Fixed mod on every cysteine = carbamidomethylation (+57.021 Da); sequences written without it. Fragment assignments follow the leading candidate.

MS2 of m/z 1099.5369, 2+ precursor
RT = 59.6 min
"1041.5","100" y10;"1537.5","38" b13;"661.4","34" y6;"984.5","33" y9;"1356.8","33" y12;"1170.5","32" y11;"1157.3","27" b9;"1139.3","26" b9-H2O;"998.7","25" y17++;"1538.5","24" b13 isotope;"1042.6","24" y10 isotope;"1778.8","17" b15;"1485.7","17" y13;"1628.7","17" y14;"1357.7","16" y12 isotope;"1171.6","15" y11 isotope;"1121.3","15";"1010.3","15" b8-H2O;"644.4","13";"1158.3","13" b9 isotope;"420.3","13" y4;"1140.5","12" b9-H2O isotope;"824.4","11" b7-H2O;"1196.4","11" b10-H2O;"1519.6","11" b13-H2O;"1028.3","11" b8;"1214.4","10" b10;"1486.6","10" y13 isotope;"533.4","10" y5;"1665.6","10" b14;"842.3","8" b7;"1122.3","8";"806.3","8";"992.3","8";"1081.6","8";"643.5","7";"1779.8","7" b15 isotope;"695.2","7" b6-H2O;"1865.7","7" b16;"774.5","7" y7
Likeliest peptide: TTFGYE(me)EWEGPLIQISGEK
Certainty: probable
Chemical formula: C101H148N22O33
Bonds covered: 12 of 18
Observed mass: 2197.059 Da

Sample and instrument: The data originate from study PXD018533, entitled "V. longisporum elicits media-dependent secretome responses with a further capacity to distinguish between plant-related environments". The sample originates from Verticillium longisporum. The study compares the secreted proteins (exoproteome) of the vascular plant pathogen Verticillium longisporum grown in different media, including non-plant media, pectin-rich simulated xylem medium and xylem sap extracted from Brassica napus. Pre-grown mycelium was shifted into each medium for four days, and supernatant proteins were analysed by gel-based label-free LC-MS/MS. Recorded for this sample: strain: Vl43; material: culture supernatant (exoproteome); medium: simulated xylem medium; time: 4 days in test medium after 4 days pre-culture. The peptides result from digestion with trypsin. Spectra from LTQ Orbitrap Velos, fragmentation method CID. Fragment masses are of low resolution, good to about 0.5 m/z.